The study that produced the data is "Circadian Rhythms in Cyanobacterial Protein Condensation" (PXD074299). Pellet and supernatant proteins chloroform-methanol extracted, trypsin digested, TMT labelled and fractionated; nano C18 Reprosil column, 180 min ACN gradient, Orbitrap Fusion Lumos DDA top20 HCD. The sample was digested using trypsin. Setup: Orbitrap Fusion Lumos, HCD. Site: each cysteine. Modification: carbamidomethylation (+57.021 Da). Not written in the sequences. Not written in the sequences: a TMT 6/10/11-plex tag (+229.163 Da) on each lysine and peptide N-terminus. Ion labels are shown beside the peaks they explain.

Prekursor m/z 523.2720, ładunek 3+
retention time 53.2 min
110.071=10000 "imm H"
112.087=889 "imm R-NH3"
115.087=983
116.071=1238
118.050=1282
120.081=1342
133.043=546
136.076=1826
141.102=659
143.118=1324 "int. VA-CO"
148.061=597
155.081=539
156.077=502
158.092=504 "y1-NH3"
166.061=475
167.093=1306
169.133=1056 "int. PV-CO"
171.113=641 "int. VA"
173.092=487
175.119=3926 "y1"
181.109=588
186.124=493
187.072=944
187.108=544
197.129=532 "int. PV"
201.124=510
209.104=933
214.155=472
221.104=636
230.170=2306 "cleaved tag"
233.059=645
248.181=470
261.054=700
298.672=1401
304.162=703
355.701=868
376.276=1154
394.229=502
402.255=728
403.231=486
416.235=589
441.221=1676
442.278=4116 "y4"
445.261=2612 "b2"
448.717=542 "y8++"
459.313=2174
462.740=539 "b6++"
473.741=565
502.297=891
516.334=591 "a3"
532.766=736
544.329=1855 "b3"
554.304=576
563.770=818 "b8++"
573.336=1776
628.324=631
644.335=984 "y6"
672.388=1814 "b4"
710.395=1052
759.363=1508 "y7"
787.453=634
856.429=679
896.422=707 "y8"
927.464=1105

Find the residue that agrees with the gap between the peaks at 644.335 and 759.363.
The gap amounts to 115.028; the matching residue is aspartate (D) at residue mass 115.027.

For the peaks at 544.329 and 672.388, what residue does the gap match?
The difference is 128.059, which corresponds to glutamine (Q), residue mass 128.059.

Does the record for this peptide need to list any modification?
No reportable modification.

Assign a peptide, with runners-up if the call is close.
SQVQHDSDPVAR (99%)

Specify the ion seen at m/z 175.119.
Ion: y1. m/z: 175.119. Corresponds to the last residue (R), charge 1+.

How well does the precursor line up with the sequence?
A theoretical m/z of 523.2724 puts the error at -0.7 ppm.